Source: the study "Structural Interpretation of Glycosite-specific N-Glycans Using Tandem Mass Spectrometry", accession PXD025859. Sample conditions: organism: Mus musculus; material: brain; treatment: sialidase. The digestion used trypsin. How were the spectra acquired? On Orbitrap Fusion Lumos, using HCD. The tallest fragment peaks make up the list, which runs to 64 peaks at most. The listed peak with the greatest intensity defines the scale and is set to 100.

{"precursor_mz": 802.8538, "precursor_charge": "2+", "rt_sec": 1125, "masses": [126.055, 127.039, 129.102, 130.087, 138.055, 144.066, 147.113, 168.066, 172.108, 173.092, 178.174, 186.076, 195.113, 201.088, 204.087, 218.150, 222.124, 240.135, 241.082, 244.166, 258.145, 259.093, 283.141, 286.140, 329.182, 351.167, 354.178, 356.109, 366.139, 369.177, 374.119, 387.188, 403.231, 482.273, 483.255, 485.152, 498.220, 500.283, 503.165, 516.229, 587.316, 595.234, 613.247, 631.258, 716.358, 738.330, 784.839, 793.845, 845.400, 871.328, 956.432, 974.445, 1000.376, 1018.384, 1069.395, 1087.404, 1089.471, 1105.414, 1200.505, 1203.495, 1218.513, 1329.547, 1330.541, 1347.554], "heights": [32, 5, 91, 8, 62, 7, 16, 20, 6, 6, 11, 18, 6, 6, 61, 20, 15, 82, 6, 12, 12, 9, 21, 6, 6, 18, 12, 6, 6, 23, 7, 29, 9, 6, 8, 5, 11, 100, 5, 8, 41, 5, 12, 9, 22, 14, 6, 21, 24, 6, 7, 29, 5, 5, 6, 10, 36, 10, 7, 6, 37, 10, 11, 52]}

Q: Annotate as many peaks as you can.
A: 147.113 (y1), 218.150 (y2), 403.231 (y4), 500.283 (y5), 587.316 (y6), 716.358 (y7), 845.400 (y8), 974.445 (y9), 1089.471 (y10), 1218.513 (y11), 1347.554 (y12), 738.330 (y13²⁺), 258.145 (b2), 387.188 (b3), 516.229 (b4), 631.258 (b5), 1018.384 (b8), 1105.414 (b9), 129.102 (y1-H2O), 130.087 (y1-NH3), 329.182 (y3-NH3), 483.255 (y5-NH3), 956.432 (y9-H2O), 1200.505 (y11-H2O), 1329.547 (y12-H2O), 1330.541 (y12-NH3), 240.135 (b2-H2O), 369.177 (b3-H2O), 498.220 (b4-H2O), 613.247 (b5-H2O), 871.328 (b7-H2O), 1000.376 (b8-H2O), 1087.404 (b9-H2O), 793.845 (p-H2O²⁺), 241.082 (int(EE-H2O)), 259.093 (int(EE)), 283.141 (int(PGQ)), 354.178 (int(PGQA)), 356.109 (int(EED-H2O)), 374.119 (int(EED)), 503.165 (int(EEDE))

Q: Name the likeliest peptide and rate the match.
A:
  EKEEDEEESPGQAK (99%)

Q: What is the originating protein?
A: Calreticulin (Calr, P14211, Mus musculus), residues 400 to 413.

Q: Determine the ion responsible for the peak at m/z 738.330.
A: The identity of the m/z 738.330 peak is y13²⁺: the last 13 residues (KEEDEEESPGQAK), charge 2+.

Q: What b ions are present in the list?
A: b2, b3, b4, b5, b8 and b9.